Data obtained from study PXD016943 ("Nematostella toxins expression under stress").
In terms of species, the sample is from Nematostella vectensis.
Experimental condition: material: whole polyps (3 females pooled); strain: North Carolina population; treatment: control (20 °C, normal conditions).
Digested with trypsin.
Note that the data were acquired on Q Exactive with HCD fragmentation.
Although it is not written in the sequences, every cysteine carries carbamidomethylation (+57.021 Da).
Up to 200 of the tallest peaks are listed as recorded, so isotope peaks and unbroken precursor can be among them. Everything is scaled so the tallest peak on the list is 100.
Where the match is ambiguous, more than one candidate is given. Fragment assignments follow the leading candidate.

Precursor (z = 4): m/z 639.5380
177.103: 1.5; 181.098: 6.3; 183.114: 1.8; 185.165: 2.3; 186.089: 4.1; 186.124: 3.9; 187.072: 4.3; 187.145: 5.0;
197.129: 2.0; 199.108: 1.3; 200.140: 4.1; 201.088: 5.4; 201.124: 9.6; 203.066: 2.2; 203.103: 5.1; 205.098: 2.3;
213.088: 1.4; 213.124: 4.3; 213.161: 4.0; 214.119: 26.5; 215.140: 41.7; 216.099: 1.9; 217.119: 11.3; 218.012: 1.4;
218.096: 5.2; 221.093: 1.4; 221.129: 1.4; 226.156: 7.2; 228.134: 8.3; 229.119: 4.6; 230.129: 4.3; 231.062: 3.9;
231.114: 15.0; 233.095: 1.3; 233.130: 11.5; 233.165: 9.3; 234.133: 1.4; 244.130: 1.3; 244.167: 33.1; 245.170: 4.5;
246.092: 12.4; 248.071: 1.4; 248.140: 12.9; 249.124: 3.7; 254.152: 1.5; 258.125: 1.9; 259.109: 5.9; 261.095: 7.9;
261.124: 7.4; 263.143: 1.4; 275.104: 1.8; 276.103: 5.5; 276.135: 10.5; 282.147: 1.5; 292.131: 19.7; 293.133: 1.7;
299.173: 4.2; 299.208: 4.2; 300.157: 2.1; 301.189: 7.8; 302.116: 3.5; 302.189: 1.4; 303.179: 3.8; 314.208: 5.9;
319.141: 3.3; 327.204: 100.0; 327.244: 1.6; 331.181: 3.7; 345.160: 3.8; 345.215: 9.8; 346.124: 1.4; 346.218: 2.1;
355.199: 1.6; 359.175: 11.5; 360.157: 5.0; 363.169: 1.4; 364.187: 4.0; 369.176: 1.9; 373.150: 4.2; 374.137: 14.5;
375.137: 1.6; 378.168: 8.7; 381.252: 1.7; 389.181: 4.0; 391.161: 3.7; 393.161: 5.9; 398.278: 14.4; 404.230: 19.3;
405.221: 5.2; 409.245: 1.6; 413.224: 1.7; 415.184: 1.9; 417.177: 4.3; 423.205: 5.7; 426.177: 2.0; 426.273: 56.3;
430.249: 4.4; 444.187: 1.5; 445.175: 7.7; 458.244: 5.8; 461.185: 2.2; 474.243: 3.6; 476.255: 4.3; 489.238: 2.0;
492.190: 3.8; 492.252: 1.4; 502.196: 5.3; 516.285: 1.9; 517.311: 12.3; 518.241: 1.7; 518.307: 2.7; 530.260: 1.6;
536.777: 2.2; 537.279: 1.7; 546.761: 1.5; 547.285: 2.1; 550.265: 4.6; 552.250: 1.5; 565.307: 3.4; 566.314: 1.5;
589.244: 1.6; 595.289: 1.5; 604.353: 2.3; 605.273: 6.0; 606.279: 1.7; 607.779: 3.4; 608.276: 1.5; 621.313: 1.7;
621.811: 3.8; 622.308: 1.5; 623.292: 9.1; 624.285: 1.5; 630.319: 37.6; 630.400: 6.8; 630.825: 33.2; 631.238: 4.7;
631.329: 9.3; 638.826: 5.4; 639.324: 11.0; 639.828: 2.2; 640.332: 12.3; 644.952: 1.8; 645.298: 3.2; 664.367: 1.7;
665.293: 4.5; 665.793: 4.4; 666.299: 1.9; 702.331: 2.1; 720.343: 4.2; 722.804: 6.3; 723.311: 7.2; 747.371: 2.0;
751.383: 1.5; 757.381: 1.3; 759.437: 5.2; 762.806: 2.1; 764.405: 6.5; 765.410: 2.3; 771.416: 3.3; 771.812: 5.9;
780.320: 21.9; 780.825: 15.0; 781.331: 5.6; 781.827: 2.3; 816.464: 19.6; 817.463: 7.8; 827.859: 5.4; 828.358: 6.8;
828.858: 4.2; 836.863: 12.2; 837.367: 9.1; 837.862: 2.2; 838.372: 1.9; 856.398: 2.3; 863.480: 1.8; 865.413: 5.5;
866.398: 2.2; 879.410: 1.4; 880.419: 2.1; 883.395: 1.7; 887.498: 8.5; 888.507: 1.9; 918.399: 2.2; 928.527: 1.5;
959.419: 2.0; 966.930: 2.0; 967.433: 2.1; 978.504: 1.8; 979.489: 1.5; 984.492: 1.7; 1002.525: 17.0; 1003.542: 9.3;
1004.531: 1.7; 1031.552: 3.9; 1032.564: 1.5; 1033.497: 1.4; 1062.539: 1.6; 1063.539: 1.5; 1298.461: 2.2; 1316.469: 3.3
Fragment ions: 244.167: y2 | 345.215: y3 | 476.255: y4 | 604.353: y5 | 984.492: y8 | 550.265: y9++ | 607.779: y10++ | 665.293: y11++ | 722.804: y12++ | 780.320: y13++ | 836.863: y14++ | 918.399: y15++ | 966.930: y16++ | 644.952: y16+++ | 292.131: b2 | 405.221: b3 | 492.252: b4 | 623.292: b5 | 720.343: b6 | 883.395: b7 | 226.156: y2-H2O | 327.204: y3-H2O | 458.244: y4-H2O | 771.812: y13-NH3++ | 827.859: y14-H2O++ | 828.358: y14-NH3++ | 275.104: b2-NH3 | 474.243: b4-H2O | 605.273: b5-H2O | 702.331: b6-H2O | 489.238: internal PYLD | 245.170: y2 iso1 | 293.133: b2 iso1 | 346.218: y3 iso1 | 606.279: b5-H2O iso1 | 608.276: y10++ iso1 | 665.793: y11++ iso1 | 666.299: y11++ iso2 | 723.311: y12++ iso1 | 780.825: y13++ iso1 | 781.331: y13++ iso2 | 781.827: y13++ iso3 | 828.858: y14-NH3++ iso1 | 837.367: y14++ iso1 | 837.862: y14++ iso2 | 967.433: y16++ iso1
Candidate peptides:
1) YQISMPYLDDDDDENHKMTPK | firm
PTMs: none | Cleavages seen: 16 of 20 | Taxon: Nematostella vectensis